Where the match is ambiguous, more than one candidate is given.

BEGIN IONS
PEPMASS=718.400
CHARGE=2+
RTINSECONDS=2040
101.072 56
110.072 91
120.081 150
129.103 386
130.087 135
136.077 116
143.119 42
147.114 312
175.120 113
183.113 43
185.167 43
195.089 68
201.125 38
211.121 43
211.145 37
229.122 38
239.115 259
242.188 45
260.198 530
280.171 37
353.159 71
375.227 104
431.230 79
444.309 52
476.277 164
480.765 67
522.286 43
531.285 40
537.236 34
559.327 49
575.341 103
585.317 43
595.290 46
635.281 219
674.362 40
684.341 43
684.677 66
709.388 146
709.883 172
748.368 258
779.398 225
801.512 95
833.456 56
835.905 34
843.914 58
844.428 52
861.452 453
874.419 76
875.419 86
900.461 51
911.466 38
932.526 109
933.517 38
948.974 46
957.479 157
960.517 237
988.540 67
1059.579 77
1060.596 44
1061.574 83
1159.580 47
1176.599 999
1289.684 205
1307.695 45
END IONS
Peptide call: RSEFDLIVTDLK 99%
Mods: none | Theoretical neutral mass: 1434.7718 Da | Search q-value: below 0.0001 | Protein: endopeptidase La (C3Y92_15605, A0A4P6HMW2) | Protein positions: 159-170 | Order taken from the database: R1-D5
Ions assigned: immonium F 120.081, y1-H2O 129.103, y1-NH3 130.087, y1 147.114, internal-VT-H2O 183.113, internal-VT 201.125, internal-DL 229.122, y2-H2O 242.188, y2 260.198, y3 375.227, b7^2+ 431.230, y4 476.277, b8^2+ 480.765, b9-H2O^2+ 522.286, b9^2+ 531.285, y5 575.341, b5 635.281, p-H2O^2+ 709.388, p-NH3^2+ 709.883, b6 748.368, y7 801.512, a7 833.456, b7-NH3 844.428, b7 861.452, a8 932.526, b8 960.517, b9 1061.574, b10-NH3 1159.580, b10 1176.599, b11 1289.684

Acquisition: Recorded for this sample: material: cells; genotype: wild type; treatment: electron donor: methanol; dose: 20 mM; medium: sulfate basal medium with cobalt and vitamin B12; time: mid-exponential phase. Proteolysis was carried out with trypsin. Instrument: Orbitrap Exploris 480, HCD.